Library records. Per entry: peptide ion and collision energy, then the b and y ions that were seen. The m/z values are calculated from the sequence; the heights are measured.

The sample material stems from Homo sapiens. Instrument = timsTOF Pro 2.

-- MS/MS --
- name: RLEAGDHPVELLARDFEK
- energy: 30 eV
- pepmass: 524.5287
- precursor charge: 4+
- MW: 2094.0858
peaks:
pic 390.193 intensité 91 <b7++>
pic 399.235 intensité 46 <b3+>
pic 470.272 intensité 63 <b4+>
pic 488.254 intensité 85 <b9++>
pic 496.282 intensité 74 <y8++>
pic 527.294 intensité 54 <b5+>
pic 538.251 intensité 58 <y4+>
pic 552.775 intensité 56 <b10++>
pic 609.317 intensité 50 <b11++>
pic 642.321 intensité 32 <b6+>
pic 658.864 intensité 100 <y11++>
pic 701.378 intensité 61 <b13++>
pic 727.394 intensité 66 <y12++>
pic 765.389 intensité 44 <y6+>
pic 779.379 intensité 23 <b7+>
pic 878.473 intensité 26 <y7+>
pic 913.458 intensité 39 <y16++>
pic 975.501 intensité 58 <b9+>
pic 991.557 intensité 37 <y8+>
pic 1219.668 intensité 13 <y10+>
pic 1316.721 intensité 34 <y11+>

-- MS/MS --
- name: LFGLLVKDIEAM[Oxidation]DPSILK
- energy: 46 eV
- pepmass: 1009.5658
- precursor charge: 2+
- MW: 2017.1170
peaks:
pic 318.181 intensité 66 <b3+>
pic 544.349 intensité 78 <b5+>
pic 557.366 intensité 58 <y5+>
pic 643.418 intensité 100 <b6+>
pic 672.393 intensité 66 <y6+>
pic 771.513 intensité 39 <b7+>
pic 890.465 intensité 83 <y8+>
pic 1375.714 intensité 18 <y12+>
pic 1474.782 intensité 41 <y13+>

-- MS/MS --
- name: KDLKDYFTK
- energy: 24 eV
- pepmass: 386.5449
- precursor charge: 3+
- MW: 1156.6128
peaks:
pic 248.160 intensité 74 <y2+>
pic 357.213 intensité 60 <b3+>
pic 395.229 intensité 100 <y3+>
pic 515.266 intensité 64 <y8++>
pic 558.292 intensité 45 <y4+>
pic 673.319 intensité 84 <y5+>
pic 763.398 intensité 65 <b6+>
pic 801.414 intensité 14 <y6+>

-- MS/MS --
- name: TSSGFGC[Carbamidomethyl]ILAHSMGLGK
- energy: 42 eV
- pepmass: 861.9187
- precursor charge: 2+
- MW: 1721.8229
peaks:
pic 333.140 intensité 80 <b4+>
pic 374.240 intensité 86 <y4+>
pic 505.280 intensité 49 <y5+>
pic 537.230 intensité 87 <b6+>
pic 592.312 intensité 67 <y6+>
pic 697.261 intensité 67 <b7+>
pic 729.371 intensité 100 <y7+>
pic 800.408 intensité 50 <y8+>
pic 810.345 intensité 43 <b8+>
pic 913.492 intensité 73 <y9+>
pic 994.466 intensité 38 <b10+>
pic 1026.576 intensité 72 <y10+>
pic 1131.525 intensité 72 <b11+>
pic 1186.607 intensité 52 <y11+>
pic 1243.629 intensité 63 <y12+>
pic 1349.598 intensité 91 <b13+>
pic 1390.697 intensité 24 <y13+>
pic 1406.619 intensité 46 <b14+>
pic 1534.750 intensité 18 <y15+>

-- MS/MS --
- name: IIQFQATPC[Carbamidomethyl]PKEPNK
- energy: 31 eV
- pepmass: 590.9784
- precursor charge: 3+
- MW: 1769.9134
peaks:
pic 227.175 intensité 9 <b2+>
pic 244.129 intensité 15 <y4++>
pic 261.156 intensité 16 <y2+>
pic 355.234 intensité 20 <b3+>
pic 485.245 intensité 17 <y8++>
pic 487.251 intensité 12 <y4+>
pic 635.316 intensité 19 <y11++>
pic 707.363 intensité 4 <b12++>
pic 708.851 intensité 28 <y12++>
pic 772.880 intensité 100 <y13++>
pic 829.422 intensité 15 <y14++>
pic 872.429 intensité 17 <y7+>
pic 969.482 intensité 19 <y8+>
pic 1156.582 intensité 23 <b10+>
pic 1269.626 intensité 2 <y11+>

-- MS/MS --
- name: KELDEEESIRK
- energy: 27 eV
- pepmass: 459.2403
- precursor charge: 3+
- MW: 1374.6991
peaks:
pic 258.145 intensité 39 <b2+>
pic 303.214 intensité 43 <y2+>
pic 316.690 intensité 57 <y5++>
pic 416.298 intensité 47 <y3+>
pic 486.256 intensité 23 <b4+>
pic 503.246 intensité 30 <y8++>
pic 503.330 intensité 56 <y4+>
pic 559.788 intensité 58 <y9++>
pic 615.298 intensité 53 <b5+>
pic 615.304 intensité 100 <b10++>
pic 624.309 intensité 41 <y10++>
pic 632.373 intensité 28 <y5+>
pic 744.341 intensité 31 <b6+>
pic 761.415 intensité 27 <y6+>
pic 873.384 intensité 28 <b7+>
pic 890.458 intensité 18 <y7+>
pic 1005.485 intensité 21 <y8+>

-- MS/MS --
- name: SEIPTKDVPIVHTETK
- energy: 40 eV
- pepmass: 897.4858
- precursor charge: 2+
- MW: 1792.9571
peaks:
pic 478.251 intensité 63 <y4+>
pic 615.310 intensité 99 <y5+>
pic 870.457 intensité 100 <b8+>
pic 924.515 intensité 36 <y8+>
pic 1023.583 intensité 63 <y9+>
pic 1080.594 intensité 49 <b10+>
pic 1138.610 intensité 49 <y10+>
pic 1179.662 intensité 32 <b11+>
pic 1464.806 intensité 15 <y13+>

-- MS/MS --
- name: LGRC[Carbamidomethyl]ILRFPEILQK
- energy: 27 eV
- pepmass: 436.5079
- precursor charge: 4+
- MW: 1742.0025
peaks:
pic 275.171 intensité 3 <y2+>
pic 388.255 intensité 21 <y3+>
pic 435.261 intensité 53 <b7++>
pic 437.755 intensité 49 <y7++>
pic 487.245 intensité 16 <b4+>
pic 508.795 intensité 59 <b8++>
pic 515.806 intensité 40 <y8++>
pic 572.348 intensité 49 <y9++>
pic 600.329 intensité 35 <b5+>
pic 621.842 intensité 100 <b10++>
pic 630.382 intensité 32 <y5+>
pic 678.384 intensité 36 <b11++>
pic 713.413 intensité 19 <b6+>
pic 727.435 intensité 14 <y6+>
pic 734.927 intensité 34 <b12++>
pic 869.514 intensité 20 <b7+>
pic 874.503 intensité 22 <y7+>
pic 1355.762 intensité 3 <b11+>

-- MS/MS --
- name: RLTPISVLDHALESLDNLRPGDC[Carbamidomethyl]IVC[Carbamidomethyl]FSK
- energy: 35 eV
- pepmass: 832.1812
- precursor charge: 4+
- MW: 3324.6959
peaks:
pic 371.240 intensité 83 <b3+>
pic 566.827 intensité 100 <b10++>
pic 602.346 intensité 67 <b11++>
pic 658.888 intensité 63 <b12++>
pic 723.409 intensité 79 <b13++>
pic 753.396 intensité 62 <y6+>
pic 840.895 intensité 79 <y14++>
pic 880.561 intensité 81 <b8+>
pic 880.981 intensité 99 <b16++>
pic 940.953 intensité 61 <y16++>
pic 995.588 intensité 35 <b9+>
pic 1005.475 intensité 81 <y17++>
pic 1062.017 intensité 68 <y18++>
pic 1097.535 intensité 73 <y19++>
pic 1182.528 intensité 50 <y10+>
pic 1223.578 intensité 89 <y21++>
pic 1280.120 intensité 77 <y22++>
pic 1429.712 intensité 8 <y25++>

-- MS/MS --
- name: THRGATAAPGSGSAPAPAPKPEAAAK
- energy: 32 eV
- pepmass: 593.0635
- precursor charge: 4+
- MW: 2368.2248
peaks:
pic 383.701 intensité 69 <b8++>
pic 406.237 intensité 95 <y8++>
pic 490.282 intensité 52 <y10++>
pic 532.765 intensité 98 <b12++>
pic 574.327 intensité 54 <y12++>
pic 576.281 intensité 100 <b13++>
pic 586.320 intensité 65 <y6+>
pic 624.321 intensité 64 <b6+>
pic 653.362 intensité 42 <y14++>
pic 695.358 intensité 28 <b7+>
pic 725.388 intensité 60 <y16++>
pic 753.899 intensité 46 <y17++>
pic 766.395 intensité 43 <b8+>
pic 811.467 intensité 53 <y8+>
pic 837.944 intensité 44 <y19++>
pic 979.557 intensité 45 <y10+>
pic 1007.502 intensité 27 <b11+>
pic 1050.594 intensité 27 <y11+>
pic 1147.647 intensité 32 <y12+>

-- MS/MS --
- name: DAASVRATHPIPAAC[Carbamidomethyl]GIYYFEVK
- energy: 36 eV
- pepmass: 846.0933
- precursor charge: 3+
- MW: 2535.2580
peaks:
pic 375.224 intensité 23 <y3+>
pic 455.230 intensité 37 <b9++>
pic 503.757 intensité 13 <b10++>
pic 560.299 intensité 100 <b11++>
pic 644.344 intensité 30 <b13++>
pic 679.862 intensité 31 <b14++>
pic 709.345 intensité 37 <y12++>
pic 759.878 intensité 29 <b15++>
pic 765.887 intensité 11 <y13++>
pic 844.930 intensité 42 <b17++>
pic 848.419 intensité 15 <y6+>
pic 882.943 intensité 29 <y15++>
pic 909.454 intensité 23 <b9+>
pic 1018.524 intensité 29 <y8+>
pic 1119.591 intensité 18 <b11+>
pic 1140.086 intensité 24 <y20++>
pic 1249.592 intensité 7 <y10+>
pic 1417.682 intensité 28 <y12+>